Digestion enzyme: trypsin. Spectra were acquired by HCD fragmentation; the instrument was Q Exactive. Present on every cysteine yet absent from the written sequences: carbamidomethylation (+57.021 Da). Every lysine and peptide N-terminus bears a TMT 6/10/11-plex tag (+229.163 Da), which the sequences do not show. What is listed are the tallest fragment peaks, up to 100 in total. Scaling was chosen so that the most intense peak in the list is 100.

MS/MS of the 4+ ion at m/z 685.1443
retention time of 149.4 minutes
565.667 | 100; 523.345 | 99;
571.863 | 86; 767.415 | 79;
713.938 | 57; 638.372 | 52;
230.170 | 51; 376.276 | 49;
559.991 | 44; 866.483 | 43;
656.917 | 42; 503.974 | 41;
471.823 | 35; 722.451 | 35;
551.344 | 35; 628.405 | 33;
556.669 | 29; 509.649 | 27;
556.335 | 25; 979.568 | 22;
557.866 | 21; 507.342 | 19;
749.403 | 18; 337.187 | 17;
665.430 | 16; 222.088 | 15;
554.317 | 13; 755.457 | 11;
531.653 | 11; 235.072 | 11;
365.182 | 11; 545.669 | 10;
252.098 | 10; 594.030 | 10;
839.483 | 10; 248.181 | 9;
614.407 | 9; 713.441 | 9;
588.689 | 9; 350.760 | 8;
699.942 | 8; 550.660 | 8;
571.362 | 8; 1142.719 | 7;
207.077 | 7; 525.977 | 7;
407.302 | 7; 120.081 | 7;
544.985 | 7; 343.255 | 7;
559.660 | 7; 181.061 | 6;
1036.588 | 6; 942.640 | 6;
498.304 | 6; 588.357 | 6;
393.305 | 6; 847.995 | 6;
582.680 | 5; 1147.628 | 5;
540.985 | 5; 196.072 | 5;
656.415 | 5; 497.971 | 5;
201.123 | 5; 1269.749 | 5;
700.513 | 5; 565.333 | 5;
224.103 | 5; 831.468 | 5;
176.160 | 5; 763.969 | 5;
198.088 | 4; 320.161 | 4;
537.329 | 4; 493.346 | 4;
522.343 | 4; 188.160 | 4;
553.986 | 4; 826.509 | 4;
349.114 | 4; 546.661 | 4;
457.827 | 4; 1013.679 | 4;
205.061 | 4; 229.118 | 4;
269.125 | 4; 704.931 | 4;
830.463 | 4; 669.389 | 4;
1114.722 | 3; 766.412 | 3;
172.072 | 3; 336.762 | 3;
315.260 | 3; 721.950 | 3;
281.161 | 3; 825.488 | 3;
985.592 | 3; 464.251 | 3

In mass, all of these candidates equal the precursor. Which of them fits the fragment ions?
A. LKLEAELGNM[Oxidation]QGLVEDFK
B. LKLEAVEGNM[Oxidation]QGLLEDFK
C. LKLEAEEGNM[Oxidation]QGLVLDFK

A. Matched b and y ion counts: 20 for A, 12 for B and 13 for C.

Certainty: highly likely
Fragment annotation: 120.081 is imm F | 172.072 is int. GN | 201.123 is int. VE-CO | 229.118 is int. VE | 230.170 is tag ion | 315.260 is a1+ | 343.255 is b1+ | 350.760 is b2++ | 376.276 is y1+ | 407.302 is b3++ | 471.823 is b4++ | 507.342 is b5++ | 523.345 is y2+ | 571.863 is b6++ | 628.405 is b7++ | 638.372 is y3+ | 656.917 is b8++ | 700.513 is b2+ | 704.931 is b9-H2O++ | 713.938 is b9++ | 749.403 is y4-H2O+ | 767.415 is y4+ | 866.483 is y5+ | 942.640 is b4+ | 979.568 is y6+ | 1013.679 is b5+ | 1036.588 is y7+ | 1114.722 is a6+ | 1142.719 is b6+ | 1147.628 is y8-NH3+